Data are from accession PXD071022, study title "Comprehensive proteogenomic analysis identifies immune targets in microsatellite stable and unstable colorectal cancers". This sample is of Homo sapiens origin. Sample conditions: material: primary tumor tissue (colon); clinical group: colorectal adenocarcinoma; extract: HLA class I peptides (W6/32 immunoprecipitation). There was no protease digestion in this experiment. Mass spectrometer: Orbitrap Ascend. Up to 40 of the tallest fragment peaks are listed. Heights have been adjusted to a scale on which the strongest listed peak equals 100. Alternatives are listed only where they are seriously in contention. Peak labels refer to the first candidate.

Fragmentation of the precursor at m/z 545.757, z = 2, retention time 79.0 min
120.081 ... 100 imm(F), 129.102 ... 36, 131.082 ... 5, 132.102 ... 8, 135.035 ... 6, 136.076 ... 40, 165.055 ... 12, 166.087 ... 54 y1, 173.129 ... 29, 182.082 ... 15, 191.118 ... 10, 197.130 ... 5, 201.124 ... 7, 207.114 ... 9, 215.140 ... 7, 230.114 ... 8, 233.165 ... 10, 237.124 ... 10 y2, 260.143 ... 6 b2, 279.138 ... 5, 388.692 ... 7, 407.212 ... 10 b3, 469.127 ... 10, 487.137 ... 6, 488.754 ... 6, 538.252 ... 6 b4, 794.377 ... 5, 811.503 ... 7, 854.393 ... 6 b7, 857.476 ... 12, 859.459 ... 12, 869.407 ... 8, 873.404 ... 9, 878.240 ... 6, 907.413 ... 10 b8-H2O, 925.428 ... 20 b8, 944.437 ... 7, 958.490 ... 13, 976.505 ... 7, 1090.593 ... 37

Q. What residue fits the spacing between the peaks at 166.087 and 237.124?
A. The gap is 71.037, which matches alanine (A), residue mass 71.037.

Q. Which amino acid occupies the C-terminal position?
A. F (phenylalanine).

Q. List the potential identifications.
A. MKFMTQSAF
Confidence: 0.99